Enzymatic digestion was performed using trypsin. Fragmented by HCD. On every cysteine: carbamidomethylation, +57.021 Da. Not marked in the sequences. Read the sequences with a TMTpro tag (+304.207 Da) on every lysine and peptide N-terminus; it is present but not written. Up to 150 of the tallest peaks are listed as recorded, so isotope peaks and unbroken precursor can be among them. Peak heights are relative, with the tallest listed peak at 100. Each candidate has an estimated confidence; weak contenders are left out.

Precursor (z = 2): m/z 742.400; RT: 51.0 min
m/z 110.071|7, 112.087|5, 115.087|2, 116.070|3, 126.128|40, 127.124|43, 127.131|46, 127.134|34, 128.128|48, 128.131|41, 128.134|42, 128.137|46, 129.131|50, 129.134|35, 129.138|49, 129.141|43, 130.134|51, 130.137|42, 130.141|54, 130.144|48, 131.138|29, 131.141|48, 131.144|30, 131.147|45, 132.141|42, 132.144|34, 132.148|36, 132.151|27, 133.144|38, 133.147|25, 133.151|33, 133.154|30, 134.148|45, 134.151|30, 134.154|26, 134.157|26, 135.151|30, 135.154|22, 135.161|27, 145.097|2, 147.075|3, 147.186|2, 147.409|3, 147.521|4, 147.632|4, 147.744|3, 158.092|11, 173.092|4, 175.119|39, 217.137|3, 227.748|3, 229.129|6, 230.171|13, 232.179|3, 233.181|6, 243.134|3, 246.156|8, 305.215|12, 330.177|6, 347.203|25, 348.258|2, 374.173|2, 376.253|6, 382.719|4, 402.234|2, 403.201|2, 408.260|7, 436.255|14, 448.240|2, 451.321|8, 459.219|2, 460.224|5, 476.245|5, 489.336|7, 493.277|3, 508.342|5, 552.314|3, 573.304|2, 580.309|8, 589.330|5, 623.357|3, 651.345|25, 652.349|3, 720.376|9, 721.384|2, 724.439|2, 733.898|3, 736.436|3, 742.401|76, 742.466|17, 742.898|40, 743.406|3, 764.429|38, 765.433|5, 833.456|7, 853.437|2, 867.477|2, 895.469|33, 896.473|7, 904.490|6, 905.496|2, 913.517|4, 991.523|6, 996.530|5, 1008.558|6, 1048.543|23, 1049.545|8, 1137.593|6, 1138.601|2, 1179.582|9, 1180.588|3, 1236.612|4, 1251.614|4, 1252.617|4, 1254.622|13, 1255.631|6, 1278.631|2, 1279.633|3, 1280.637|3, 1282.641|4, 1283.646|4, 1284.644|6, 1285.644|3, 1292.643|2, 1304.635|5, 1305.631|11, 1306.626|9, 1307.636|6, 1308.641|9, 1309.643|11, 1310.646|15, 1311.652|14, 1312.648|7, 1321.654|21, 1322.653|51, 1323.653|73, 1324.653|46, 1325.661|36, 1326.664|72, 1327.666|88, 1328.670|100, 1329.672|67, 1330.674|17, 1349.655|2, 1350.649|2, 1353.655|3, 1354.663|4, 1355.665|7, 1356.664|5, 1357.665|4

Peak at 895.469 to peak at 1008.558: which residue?
A gap of 113.089 fits leucine or isoleucine (L/I), residue mass 113.084.

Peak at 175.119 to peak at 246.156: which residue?
Difference 71.037, in line with alanine (A) (residue mass 71.037).

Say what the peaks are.
112.087 -> R-NH3 immonium, 126.128 -> tag reporter, 127.124 -> tag reporter, 127.131 -> tag reporter, 127.134 -> tag reporter, 128.128 -> tag reporter, 128.131 -> tag reporter, 128.134 -> tag reporter, 128.137 -> tag reporter, 129.131 -> tag reporter, 129.134 -> tag reporter, 129.138 -> tag reporter, 129.141 -> tag reporter, 130.134 -> tag reporter, 130.137 -> tag reporter, 130.141 -> tag reporter, 130.144 -> tag reporter, 131.138 -> tag reporter, 131.141 -> tag reporter, 131.144 -> tag reporter, 131.147 -> tag reporter, 132.141 -> tag reporter, 132.144 -> tag reporter, 132.148 -> tag reporter, 132.151 -> tag reporter, 133.144 -> tag reporter, 133.147 -> tag reporter, 133.151 -> tag reporter, 133.154 -> tag reporter, 134.148 -> tag reporter, 134.151 -> tag reporter, 134.154 -> tag reporter, 134.157 -> tag reporter, 135.151 -> tag reporter, 135.154 -> tag reporter, 135.161 -> tag reporter, 158.092 -> y1-NH3, 175.119 -> y1, 229.129 -> y2-NH3, 246.156 -> y2, 305.215 -> intact tag, 330.177 -> y3-NH3, 347.203 -> y3, 374.173 -> internal MIE, 403.201 -> internal SALM, 408.260 -> a1, 436.255 -> b1, 459.219 -> y4-NH3, 476.245 -> y4, 493.277 -> b2, 552.314 -> a3, 580.309 -> b3, 589.330 -> y5, 651.345 -> b4, 652.349 -> b4 13C, 720.376 -> y6, 721.384 -> y6 13C, 736.436 -> a5, 742.401 -> precursor²⁺, 742.898 -> precursor²⁺ 13C, 743.406 -> precursor²⁺ 13C2, 764.429 -> b5, 765.433 -> b5 13C, 833.456 -> y7, 867.477 -> a6, 895.469 -> b6, 896.473 -> b6 13C, 904.490 -> y8, 905.496 -> y8 13C, 991.523 -> y9, 1008.558 -> b7, 1048.543 -> y10, 1049.545 -> y10 13C, 1137.593 -> b8, 1138.601 -> b8 13C

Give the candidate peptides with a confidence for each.
- MGSALMIETAR 99%

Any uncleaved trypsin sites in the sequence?
It has none.

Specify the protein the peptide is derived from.
Calcium-independent phospholipase A2-gamma (PNPLA8, Q9NP80), residues 545 to 555.